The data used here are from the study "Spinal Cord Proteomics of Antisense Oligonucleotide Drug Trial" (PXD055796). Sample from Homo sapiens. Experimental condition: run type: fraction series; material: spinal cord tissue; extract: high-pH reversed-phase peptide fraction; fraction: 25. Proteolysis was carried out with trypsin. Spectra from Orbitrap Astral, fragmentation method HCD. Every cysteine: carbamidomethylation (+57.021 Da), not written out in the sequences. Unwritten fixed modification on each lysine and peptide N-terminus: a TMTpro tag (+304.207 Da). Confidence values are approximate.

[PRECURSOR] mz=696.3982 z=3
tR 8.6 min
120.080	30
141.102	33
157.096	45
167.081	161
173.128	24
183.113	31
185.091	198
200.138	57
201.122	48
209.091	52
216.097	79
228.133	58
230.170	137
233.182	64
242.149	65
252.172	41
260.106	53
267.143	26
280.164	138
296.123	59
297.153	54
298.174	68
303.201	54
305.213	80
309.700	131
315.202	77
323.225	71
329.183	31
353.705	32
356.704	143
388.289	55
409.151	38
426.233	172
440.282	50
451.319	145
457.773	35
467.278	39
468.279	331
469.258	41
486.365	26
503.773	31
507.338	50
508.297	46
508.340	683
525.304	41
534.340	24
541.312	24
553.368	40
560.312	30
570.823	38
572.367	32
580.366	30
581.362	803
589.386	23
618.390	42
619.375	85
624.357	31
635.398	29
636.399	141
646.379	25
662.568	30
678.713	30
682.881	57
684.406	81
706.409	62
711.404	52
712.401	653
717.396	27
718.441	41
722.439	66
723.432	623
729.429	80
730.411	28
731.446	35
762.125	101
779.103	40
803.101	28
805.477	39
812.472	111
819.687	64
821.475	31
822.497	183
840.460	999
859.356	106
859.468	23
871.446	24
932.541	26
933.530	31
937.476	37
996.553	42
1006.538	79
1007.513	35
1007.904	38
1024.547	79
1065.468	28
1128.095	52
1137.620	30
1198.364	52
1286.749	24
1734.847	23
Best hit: YLMQPSLQVSQGK 99%
Calculated mass: 2086.1742 Da; Precursor error: -0.7 ppm; Share of listed intensity explained: 70%; Cleavages seen: 11 of 12; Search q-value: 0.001; Taxon: Homo sapiens; Observed mass: 2086.173 Da; Termini: one end was not made by the enzyme; Stretches of unproven order: P5-S6
Marked peaks:
- int PS-CO, 157.096
- int PS-H2O, 167.081
- int SL-CO, 173.128
- int SL-H2O, 183.113
- int PS, 185.091
- int QV-CO, 200.138
- int SL, 201.122
- int SQ, 216.097
- int QV, 228.133
- int LQ, 242.149
- int MQ, 260.106
- int PSL-H2O, 280.164
- int PSL, 298.174
- cleaved tag, 305.213
- int SLQ, 329.183
- y4-NH3++, 353.705
- int QPSL, 426.233
- a1+, 440.282
- y1+, 451.319
- b1+, 468.279
- y2+, 508.340
- int PSLQV, 525.304
- a2+, 553.368
- b2+, 581.362
- y3-H2O+, 618.390
- y3-NH3+, 619.375
- y3+, 636.399
- a3+, 684.406
- y4-NH3+, 706.409
- b3+, 712.401
- y4+, 723.432
- y5-NH3+, 805.477
- y5+, 822.497
- b4+, 840.460
- y6-H2O+, 932.541
- y6-NH3+, 933.530
- a6+, 996.553
- b6-H2O+, 1006.538
- b6-NH3+, 1007.513
- b6+, 1024.547
- b7+, 1137.620